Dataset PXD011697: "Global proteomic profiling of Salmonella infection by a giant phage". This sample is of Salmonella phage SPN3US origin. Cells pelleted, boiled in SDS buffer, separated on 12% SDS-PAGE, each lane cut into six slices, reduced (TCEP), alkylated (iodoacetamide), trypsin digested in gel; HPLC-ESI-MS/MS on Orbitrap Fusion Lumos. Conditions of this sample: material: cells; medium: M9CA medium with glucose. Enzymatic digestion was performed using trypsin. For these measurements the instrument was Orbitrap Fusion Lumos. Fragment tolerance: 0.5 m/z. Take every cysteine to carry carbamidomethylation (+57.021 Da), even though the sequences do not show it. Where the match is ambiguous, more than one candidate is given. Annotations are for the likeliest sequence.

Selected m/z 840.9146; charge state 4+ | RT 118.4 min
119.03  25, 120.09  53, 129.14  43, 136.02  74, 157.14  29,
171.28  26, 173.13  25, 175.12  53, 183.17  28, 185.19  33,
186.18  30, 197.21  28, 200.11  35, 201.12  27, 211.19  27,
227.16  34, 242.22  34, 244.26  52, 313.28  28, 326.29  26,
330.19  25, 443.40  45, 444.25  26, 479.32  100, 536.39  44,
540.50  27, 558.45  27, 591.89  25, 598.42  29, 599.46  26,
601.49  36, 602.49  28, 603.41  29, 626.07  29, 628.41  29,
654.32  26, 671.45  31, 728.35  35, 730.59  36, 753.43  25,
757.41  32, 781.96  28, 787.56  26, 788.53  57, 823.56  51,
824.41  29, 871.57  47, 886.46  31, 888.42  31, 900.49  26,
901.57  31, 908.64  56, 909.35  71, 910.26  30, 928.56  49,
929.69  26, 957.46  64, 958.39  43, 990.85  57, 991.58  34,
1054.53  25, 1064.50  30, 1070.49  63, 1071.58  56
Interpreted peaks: 479.32 = b9++, 136.02 = imm Y, 957.46 = b9, 1070.49 = b10, 908.64 = y17++, 175.12 = y1, 823.56 = y15++, 958.39 = b9 iso1, 730.59 = y7 or y13++, 757.41 = b7, 886.46 = b8, 157.14 = y1-H2O, 183.17 = b2-H2O, 787.56 = y8, 900.49 = y9, 173.13 = a2
Candidate: AEDRDAVEALLAQYGLADCVHYLGQALAGDR
Conf.: high
PTMs: only the fixed ones; Precursor error: +2.6 ppm; Backbone bonds with an ion: 9 of 30; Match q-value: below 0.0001; Stretches of unproven order: A1-V7, L11-Y14, G15-L16, A17-Y22, G24-D30